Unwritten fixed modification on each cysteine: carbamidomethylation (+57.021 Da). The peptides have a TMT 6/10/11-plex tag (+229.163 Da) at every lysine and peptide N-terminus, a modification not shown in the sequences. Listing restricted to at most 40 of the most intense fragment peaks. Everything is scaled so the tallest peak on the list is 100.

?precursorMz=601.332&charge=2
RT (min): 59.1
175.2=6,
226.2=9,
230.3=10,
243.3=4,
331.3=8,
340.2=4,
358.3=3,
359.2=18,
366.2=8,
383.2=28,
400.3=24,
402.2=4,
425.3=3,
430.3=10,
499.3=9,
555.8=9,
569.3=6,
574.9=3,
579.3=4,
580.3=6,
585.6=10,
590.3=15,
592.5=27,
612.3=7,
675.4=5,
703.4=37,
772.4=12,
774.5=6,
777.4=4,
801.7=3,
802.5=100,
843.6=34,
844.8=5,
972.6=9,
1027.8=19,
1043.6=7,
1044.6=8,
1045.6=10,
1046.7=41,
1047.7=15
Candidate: EACIVPQR
Certainty: 0.99
Mods: only the fixed ones
Formula: C48[13C]4H89N14[15N]O15S
Bond coverage: 6 of 7
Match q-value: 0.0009
Protein match: Auxin transport protein BIG (PAPYR_8637, A0ABQ8UET3)
Location: 312-319
Taxon: Paratrimastix pyriformis
Order not shown by the fragments: P6-Q7
Fragment matches: b5 at 802.5, b4 at 703.4, y7 at 843.6, y3-NH3 at 383.2, p-H2O 2+ at 592.5, y3 at 400.3, b1 at 359.2, b3 at 590.3, y6 at 772.4, b2 at 430.3, y4 at 499.3, a1 at 331.3, y5 at 612.3, a5 at 774.5, y1 at 175.2, a4 at 675.4, a2 at 402.2

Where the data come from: Derived from Paratrimastix pyriformis. Experimental condition: material: cells; tmt channels: differential centrifugation subcellular fractions (LOPIT). The peptides result from digestion with trypsin. The spectra come from Orbitrap Fusion, and fragmentation was by CID. Low-resolution MS/MS; allow 0.5 m/z on fragment masses.